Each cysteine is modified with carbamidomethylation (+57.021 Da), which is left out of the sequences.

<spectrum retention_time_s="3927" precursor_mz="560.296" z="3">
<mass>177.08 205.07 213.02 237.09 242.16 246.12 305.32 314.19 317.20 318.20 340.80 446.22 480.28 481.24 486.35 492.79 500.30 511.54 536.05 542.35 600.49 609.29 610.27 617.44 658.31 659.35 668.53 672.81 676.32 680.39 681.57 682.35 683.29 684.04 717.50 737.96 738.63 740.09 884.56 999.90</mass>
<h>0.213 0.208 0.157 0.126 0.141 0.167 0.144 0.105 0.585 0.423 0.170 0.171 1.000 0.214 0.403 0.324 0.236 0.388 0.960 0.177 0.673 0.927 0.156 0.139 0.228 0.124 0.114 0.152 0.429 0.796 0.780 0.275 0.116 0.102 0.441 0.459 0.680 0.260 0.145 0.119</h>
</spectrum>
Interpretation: GFIQLVHGFAEYAAR
ID confidence: secure
Also possible: n/a
Modifications: none
Formula: C79H115N21O20
Theoretical neutral mass: 1677.8627 Da
Intensity explained: 65%
Bond coverage: 9 of 14
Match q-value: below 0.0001
Source protein: Hydrolase, alpha/beta fold family protein (H641_07702, U1EVI8)
Organism: Cutibacterium granulosum
Order not fixed by the main ion series: G1-F2, I3-Q4, L5-V6, G8-F9, A14-R15
Ion assignments:
  177.08 a2
  205.07 b2
  246.12 y2
  305.32 y5²⁺
  317.20 y3
  340.80 y6²⁺
  446.22 b4
  480.28 y4
  481.24 y4 iso1
  500.30 b9²⁺
  511.54 y9²⁺
  536.05 b10²⁺
  542.35 b5-NH3
  600.49 b11²⁺
  609.29 y5
  610.27 y5 iso1
  617.44 y11²⁺
  658.31 b6
  659.35 b6 iso1
  680.39 y6
  717.50 b13²⁺
  737.96 y13²⁺
  884.56 y8

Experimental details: The sample material stems from Cutibacterium granulosum DSM 20700. enzyme=trypsin. Note that the data were acquired on Orbitrap Fusion Lumos with CID fragmentation. MS2 resolution: low (0.5 m/z tolerance).